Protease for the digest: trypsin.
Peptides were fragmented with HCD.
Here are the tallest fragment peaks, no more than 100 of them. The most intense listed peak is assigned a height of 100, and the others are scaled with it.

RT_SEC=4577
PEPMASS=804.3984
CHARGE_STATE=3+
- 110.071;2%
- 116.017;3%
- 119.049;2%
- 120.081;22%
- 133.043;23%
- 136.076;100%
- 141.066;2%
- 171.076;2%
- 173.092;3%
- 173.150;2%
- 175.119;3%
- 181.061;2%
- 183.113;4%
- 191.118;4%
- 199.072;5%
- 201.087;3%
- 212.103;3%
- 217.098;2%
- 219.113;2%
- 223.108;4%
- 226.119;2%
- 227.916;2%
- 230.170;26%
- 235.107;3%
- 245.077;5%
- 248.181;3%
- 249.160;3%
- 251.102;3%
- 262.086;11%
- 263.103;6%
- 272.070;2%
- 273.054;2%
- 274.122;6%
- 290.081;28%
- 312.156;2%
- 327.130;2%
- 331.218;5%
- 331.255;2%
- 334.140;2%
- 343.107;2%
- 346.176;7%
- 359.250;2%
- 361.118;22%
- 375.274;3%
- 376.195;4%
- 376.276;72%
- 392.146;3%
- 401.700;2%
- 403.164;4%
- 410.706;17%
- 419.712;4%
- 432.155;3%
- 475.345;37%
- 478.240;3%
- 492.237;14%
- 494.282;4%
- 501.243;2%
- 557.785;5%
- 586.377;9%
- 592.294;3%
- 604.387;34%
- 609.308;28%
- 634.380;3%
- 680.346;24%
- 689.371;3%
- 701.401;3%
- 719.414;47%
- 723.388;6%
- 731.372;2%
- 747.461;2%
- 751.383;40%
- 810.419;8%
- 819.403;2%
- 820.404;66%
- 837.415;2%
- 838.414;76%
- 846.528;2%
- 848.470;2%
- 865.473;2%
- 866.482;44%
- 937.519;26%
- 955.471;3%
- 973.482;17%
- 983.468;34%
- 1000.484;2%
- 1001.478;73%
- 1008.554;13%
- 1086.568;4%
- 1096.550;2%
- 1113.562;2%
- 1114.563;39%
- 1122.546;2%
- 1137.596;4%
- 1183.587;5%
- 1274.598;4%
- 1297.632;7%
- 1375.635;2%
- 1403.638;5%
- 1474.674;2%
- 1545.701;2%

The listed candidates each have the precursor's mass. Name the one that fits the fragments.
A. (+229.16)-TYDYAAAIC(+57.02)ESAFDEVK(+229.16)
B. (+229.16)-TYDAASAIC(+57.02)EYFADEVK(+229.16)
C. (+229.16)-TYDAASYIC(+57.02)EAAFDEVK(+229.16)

Answer: C, (+229.16)-TYDAASYIC(+57.02)EAAFDEVK(+229.16). Matched b and y ions stand at 12 for A, 12 for B and 21 for C.

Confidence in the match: near certain
What each peak is: {"immonium F": 120.08, "immonium C(cam)": 133.04, "immonium Y": 136.08, "internal EA-CO": 173.09, "internal AF-CO": 191.12, "internal EA": 201.09, "internal AF": 219.11, "internal SY-CO": 223.11, "tag ion": 230.17, "internal FD-CO": 235.11, "internal DE": 245.08, "internal SY": 251.10, "internal C(+57.02)E-CO": 262.09, "internal FD": 263.10, "internal C(+57.02)E-H2O": 272.07, "internal IC(+57.02)": 274.12, "internal C(+57.02)E": 290.08, "b1": 331.22, "internal AFD": 334.14, "internal C(+57.02)EA-H2O": 343.11, "y1-NH3": 359.25, "internal C(+57.02)EA": 361.12, "y1": 376.28, "internal FDE": 392.15, "internal IC(+57.02)E": 403.16, "internal C(+57.02)EAA": 432.16, "y2": 475.35, "b2": 494.28, "y3-H2O": 586.38, "y3": 604.39, "b3": 609.31, "b4": 680.35, "y4-H2O": 701.40, "y4": 719.41, "a5": 723.39, "b5": 751.38, "a6": 810.42, "b6-H2O": 820.40, "b6": 838.41, "y5-H2O": 848.47, "y5": 866.48, "y6": 937.52, "a7": 973.48, "b7-H2O": 983.47, "b7": 1001.48, "y7": 1008.55, "a8": 1086.57, "b8-H2O": 1096.55, "b8": 1114.56, "y8": 1137.60, "b9": 1274.60, "y9": 1297.63, "a10": 1375.64, "b10": 1403.64, "b11": 1474.67, "b12": 1545.70}